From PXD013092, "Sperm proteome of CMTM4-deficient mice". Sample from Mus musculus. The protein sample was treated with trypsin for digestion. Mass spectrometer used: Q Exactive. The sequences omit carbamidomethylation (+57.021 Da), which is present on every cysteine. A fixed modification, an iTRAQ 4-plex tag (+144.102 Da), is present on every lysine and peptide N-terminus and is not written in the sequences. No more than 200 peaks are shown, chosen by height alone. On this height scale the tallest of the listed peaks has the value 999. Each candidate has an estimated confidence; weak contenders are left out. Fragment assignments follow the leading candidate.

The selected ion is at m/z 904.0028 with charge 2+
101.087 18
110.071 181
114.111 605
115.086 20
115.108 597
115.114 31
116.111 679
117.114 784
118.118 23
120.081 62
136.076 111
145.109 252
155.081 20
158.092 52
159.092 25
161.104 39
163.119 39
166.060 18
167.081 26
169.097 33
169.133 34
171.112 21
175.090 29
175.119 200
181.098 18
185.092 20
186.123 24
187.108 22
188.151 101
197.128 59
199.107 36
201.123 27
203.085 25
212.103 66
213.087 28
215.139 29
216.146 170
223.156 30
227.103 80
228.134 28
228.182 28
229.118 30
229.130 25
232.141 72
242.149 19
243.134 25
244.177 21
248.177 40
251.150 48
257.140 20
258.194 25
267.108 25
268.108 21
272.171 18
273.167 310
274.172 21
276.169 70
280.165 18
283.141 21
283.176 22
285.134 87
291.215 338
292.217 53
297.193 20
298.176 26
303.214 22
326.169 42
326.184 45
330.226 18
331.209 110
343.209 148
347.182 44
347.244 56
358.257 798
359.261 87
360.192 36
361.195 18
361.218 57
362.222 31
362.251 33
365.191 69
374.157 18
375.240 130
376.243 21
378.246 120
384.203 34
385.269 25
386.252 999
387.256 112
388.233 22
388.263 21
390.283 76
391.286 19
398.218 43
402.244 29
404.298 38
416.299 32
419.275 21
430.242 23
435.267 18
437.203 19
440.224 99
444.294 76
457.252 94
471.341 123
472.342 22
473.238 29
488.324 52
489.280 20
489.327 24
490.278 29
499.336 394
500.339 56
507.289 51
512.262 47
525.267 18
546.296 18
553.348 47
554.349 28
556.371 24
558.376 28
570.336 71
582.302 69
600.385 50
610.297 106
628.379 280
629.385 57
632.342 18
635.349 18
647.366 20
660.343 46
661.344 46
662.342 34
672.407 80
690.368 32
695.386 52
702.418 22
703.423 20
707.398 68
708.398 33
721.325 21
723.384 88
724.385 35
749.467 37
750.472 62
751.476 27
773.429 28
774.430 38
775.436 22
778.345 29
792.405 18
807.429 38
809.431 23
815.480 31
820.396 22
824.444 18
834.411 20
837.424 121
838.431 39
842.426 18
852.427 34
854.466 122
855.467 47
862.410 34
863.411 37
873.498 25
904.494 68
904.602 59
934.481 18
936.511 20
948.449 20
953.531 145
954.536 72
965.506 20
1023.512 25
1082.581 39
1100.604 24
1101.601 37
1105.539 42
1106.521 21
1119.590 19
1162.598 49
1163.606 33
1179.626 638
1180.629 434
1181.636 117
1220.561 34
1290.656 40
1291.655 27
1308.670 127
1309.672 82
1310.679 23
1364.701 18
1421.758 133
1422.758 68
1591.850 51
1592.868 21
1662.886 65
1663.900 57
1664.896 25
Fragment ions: y(1) +R 175.119, y(3) +PA 343.209, y(4) +N 457.252, y(5) +L 570.336, y(6) +H 707.398, y(9) +EVF 1082.581, y(10) +P 1179.626, y(11) +E 1308.670, y(12) +L 1421.758, y(14) +GL 1591.850, b(1) +A 216.146, b(2) +G 273.167, b(3) +L 386.252, b(4) +L 499.336, b(5) +E 628.379, b(7) +PE 854.466, b(9) +VF 1100.604, y(1)-NH3 158.092, y(2)-NH3 229.130, y(3)-NH3 326.184, y(4)-NH3 440.224, y(6)-NH3 690.368, y(8)-NH3 936.511, y(10)-NH3 1162.598, y(11)-H2O 1290.656, a(1) 188.151, a(3) 358.257, a(4) 471.341, a(5) 600.385, internal PA 169.097, internal GL 171.112, internal EP-CO 199.107, internal EV-CO 201.123, internal NP 212.103, internal LE-CO 215.139, internal HL-CO 223.156, internal EP 227.103, internal LN 228.134, internal EV 229.118, internal LE 243.134, internal HL 251.150, internal FH-CO 257.140, internal NPA 283.141, internal FH 285.134, internal PEV 326.169, internal HLN 365.191, internal VFH 384.203, internal FHL 398.218, internal PEVF 473.238, internal FHLN 512.262, internal PEVFH 610.297, internal PEVFHL 723.384, immonium H 110.071, immonium F 120.081, tag ion 145.109, tag reporter 114.111, tag reporter 115.108, tag reporter 115.114, tag reporter 116.111, tag reporter 117.114, tag reporter M+1 118.118, b(2) M+1 274.172, a(3) M+1 359.261, b(3) M+1 387.256, b(3) M+2 388.263, a(4) M+1 472.342, b(4) M+1 500.339, b(5) M+1 629.385, y(6) M+1 708.398, internal PEVFHL M+1 724.385, b(7) M+1 855.467, y(10)-NH3 M+1 1163.606, y(10) M+1 1180.629, y(10) M+2 1181.636, y(11)-H2O M+1 1291.655, y(11) M+1 1309.672, y(11) M+2 1310.679, y(12) M+1 1422.758
Suggested sequence: AGLLEPEVFHLNPAR
P(correct): 0.99
Close rivals: nothing close
Modifications: only the fixed ones
Molecular formula: C80[13C]3H131N22[15N]O22
Precursor mass error: +0.0 ppm
Intensity explained: 69%
Bonds covered: 12 of 14
From protein: Carnitine O-palmitoyltransferase 2, mitochondrial (Cpt2, P52825)
Measured neutral mass: 1805.991 Da